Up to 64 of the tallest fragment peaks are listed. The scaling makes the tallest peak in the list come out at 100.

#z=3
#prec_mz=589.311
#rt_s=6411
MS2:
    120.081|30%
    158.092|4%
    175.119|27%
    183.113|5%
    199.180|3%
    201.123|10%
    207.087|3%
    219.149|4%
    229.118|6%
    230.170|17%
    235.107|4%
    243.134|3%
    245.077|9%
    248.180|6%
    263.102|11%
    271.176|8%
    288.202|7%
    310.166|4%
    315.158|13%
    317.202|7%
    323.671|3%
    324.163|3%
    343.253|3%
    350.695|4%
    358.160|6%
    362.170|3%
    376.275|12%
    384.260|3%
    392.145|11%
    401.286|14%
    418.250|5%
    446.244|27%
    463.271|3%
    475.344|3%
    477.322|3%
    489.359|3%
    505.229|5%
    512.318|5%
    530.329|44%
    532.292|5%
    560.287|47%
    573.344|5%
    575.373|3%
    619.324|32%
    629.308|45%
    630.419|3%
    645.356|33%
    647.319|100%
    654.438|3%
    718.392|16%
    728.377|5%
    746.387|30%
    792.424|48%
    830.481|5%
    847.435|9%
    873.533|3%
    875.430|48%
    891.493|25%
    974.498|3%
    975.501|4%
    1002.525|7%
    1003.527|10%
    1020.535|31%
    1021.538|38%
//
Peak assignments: 175.12: y1+ +R | 288.20: y2+ +L | 401.29: y3+ +L | 530.33: y4+ +E | 645.36: y5+ +D | 792.42: y6+ +F | 891.49: y7+ +V | 1020.54: y8+ +E | 317.20: b1+ +[TMT6plex]-S | 446.24: b2+ +E | 560.29: b3+ +N | 647.32: b4+ +S | 746.39: b5+ +V | 875.43: b6+ +E | 974.50: b7+ +V | 158.09: y1-NH3+ | 271.18: y2-NH3+ | 384.26: y3-NH3+ | 512.32: y4-H2O+ | 1002.53: y8-H2O+ | 629.31: b4-H2O+ | 728.38: b5-H2O+ | 418.25: a2+ | 532.29: a3+ | 619.32: a4+ | 718.39: a5+ | 847.44: a6+ | 201.12: internal VE-CO | 229.12: internal VE | 235.11: internal FD-CO | 243.13: internal EL | 245.08: internal DE | 263.10: internal FD | 358.16: internal DEL | 362.17: internal VFD | 392.15: internal FDE | 505.23: internal FDEL | 120.08: Imm-F | 230.17: whole tag | 1021.54: y8+ isotope
Proposed sequence: [TMT6plex]-SENSVEVFDELLR - confident
Molecular formula: C74[13C]4H125N18[15N]O27
Calculated monoisotopic mass: 1764.9097 Da
Explained intensity: 88%
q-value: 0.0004
Source protein: Sugar phosphate phosphatase (Dmel\CG2921, Q9W298)
Taxon: Drosophila melanogaster

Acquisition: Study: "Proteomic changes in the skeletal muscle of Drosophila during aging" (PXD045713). Taxonomy: Drosophila melanogaster. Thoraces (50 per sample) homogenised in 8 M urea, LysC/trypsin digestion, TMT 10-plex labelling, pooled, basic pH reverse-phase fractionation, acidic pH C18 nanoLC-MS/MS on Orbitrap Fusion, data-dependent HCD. Sample conditions: run type: fraction series; strain: w1118; material: thorax (skeletal muscle), male; mixed conditions: age 1 week and 8 weeks; fraction: 8. The protease here was trypsin. The peptide ions were fragmented by HCD; the mass spectrometer was Orbitrap Fusion.